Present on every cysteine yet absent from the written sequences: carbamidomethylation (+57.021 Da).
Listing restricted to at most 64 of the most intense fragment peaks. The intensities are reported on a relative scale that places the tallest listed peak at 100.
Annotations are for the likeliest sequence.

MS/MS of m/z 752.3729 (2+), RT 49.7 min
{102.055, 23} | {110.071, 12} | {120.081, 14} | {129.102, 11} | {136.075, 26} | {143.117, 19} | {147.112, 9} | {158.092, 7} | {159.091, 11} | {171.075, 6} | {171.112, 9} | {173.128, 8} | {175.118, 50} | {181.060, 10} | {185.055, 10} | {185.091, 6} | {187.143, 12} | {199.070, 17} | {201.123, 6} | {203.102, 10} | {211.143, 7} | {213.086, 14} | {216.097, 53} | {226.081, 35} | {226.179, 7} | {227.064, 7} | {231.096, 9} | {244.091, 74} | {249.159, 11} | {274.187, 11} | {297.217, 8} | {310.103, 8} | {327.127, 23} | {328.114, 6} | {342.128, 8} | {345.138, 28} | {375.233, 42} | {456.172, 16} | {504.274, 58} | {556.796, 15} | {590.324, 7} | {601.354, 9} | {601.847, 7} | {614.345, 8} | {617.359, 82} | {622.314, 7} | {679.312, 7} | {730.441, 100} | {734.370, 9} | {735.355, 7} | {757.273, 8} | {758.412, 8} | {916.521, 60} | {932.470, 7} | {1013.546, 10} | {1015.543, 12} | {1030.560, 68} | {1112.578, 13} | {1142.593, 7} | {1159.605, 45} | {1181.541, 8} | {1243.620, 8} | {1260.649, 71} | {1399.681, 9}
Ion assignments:
175.118 → y1 +R
274.187 → y2 +V
375.233 → y3 +T
504.274 → y4 +E
617.359 → y5 +L
730.441 → y6 +L
916.521 → y7 +W
1030.560 → y8 +N
1159.605 → y9 +E
1260.649 → y10 +T
244.091 → b2 +NE
345.138 → b3 +T
158.092 → y1-NH3
1243.620 → y10-NH3
622.314 → y10-NH3 2+
226.081 → b2-H2O
227.064 → b2-NH3
327.127 → b3-H2O
328.114 → b3-NH3
456.172 → b4-H2O
757.273 → b6-NH3
216.097 → a2
173.128 → TV-CO internal
201.123 → TV internal
203.102 → ET-CO internal
213.086 → ET-H2O internal
231.096 → ET internal
102.055 → E immonium
159.091 → W immonium
Best hit: NETENWLLETVR (high)
Elemental formula: C65H102N18O23 | Calculated monoisotopic mass: 1502.7365 Da | Precursor error: -3.5 ppm | Explained intensity: 73% | Bonds covered: 10 of 11 | Precursor neutral mass: 1502.731 Da | Order taken from the database: N1-E2

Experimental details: The proteins were cleaved with trypsin. The instrument in this experiment was Q Exactive HF-X.